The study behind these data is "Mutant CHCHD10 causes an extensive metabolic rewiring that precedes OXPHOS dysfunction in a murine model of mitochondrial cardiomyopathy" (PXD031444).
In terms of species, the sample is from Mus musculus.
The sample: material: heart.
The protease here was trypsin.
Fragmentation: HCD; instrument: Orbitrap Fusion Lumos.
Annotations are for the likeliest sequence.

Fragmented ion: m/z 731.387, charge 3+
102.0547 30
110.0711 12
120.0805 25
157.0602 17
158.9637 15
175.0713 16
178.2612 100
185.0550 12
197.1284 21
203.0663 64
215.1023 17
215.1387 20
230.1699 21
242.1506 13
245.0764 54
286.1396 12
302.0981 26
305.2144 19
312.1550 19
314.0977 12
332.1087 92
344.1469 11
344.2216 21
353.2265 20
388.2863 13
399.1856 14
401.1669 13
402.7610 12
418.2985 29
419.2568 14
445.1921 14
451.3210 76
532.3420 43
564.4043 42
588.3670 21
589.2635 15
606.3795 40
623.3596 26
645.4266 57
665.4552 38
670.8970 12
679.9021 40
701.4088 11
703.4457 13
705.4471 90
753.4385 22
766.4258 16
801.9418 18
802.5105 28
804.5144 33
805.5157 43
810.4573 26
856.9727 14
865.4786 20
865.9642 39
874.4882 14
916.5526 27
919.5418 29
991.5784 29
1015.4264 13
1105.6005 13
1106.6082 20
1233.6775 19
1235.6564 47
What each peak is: b3 = 332.11, y1 = 451.32, b2 = 203.07, y2 = 564.40, y9²⁺ = 679.90, y3 = 665.46, Imm-E = 102.05, y4 = 802.51, y5 = 916.55, y11²⁺ = 810.46, y8²⁺ = 623.36, Imm-F = 120.08, y10²⁺ = 753.44, y12-H2O²⁺ = 865.48, intact tag = 305.21, y11-NH3²⁺ = 801.94, a2 = 175.07, b4 = 445.19, y12²⁺ = 874.49, Imm-H = 110.07, y9-H2O²⁺ = 670.90, b2-H2O = 185.06, b3-H2O = 314.10
Peptide: SDEIQNFIDTLNHTLK(tmtpro)
Match probability: 99%
Other contenders: -
Chemical formula: C90[13C]7H155N23[15N]2O32; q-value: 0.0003; Source protein: FSD1-like protein (Fsd1l, Q8BYN5); Precursor neutral mass: 2191.139 Da